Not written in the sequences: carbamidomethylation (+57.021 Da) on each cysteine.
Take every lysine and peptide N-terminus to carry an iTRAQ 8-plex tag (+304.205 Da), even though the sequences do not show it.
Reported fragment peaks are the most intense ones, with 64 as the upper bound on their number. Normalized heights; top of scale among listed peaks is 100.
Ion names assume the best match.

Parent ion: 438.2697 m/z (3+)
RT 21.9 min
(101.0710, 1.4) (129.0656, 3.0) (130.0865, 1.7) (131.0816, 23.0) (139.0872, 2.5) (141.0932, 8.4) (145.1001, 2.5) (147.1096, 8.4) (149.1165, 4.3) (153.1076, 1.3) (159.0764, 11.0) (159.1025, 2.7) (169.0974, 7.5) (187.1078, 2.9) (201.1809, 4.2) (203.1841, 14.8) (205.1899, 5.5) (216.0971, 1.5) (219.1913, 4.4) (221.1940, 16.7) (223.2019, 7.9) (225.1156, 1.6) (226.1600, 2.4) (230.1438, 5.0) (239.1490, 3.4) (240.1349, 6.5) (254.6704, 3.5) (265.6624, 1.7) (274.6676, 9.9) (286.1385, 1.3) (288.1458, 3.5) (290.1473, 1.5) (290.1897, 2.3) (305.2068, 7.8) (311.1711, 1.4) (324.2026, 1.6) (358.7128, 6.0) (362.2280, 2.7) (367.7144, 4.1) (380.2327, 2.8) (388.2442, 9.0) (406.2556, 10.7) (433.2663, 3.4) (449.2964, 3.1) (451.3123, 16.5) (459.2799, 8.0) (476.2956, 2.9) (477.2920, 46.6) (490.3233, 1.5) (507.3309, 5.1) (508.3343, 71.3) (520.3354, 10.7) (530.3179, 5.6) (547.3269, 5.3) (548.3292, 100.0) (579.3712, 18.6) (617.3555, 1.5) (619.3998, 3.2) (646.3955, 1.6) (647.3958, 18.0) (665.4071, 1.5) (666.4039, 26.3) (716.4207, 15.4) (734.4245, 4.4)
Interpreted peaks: 101.0710 -> AG-CO internal | 129.0656 -> AG internal | 131.0816 -> SA-CO internal | 159.0764 -> SA internal | 216.0971 -> SAG internal | 226.1600 -> y1++ | 254.6704 -> y2++ | 290.1897 -> y3++ | 305.2068 -> cleaved tag | 406.2556 -> b1 | 449.2964 -> a2 | 451.3123 -> y1 | 459.2799 -> b2-H2O | 477.2920 -> b2 | 490.3233 -> y2-H2O | 508.3343 -> y2 | 520.3354 -> a3 | 530.3179 -> b3-H2O | 548.3292 -> b3 | 579.3712 -> y3 | 619.3998 -> a4 | 647.3958 -> b4 | 666.4039 -> y4 | 716.4207 -> b5-H2O | 734.4245 -> b5
Match: TAAVSAGK
Reliability: very high, 99%
Other possibilities: none
Theoretical neutral mass: 1311.7972 Da
Error: -7.5 ppm
Share of listed intensity explained: 70%
Bonds covered: 7 of 7
Specificity: one end was not made by the enzyme

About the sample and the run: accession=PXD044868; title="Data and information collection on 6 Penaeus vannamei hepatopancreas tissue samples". The analysed material came from Penaeus vannamei. Sample conditions: material: hepatopancreas; treatment: white spot syndrome virus infection; time: 12 h post infection. The proteins were cleaved with trypsin. Source instrument: Q Exactive HF.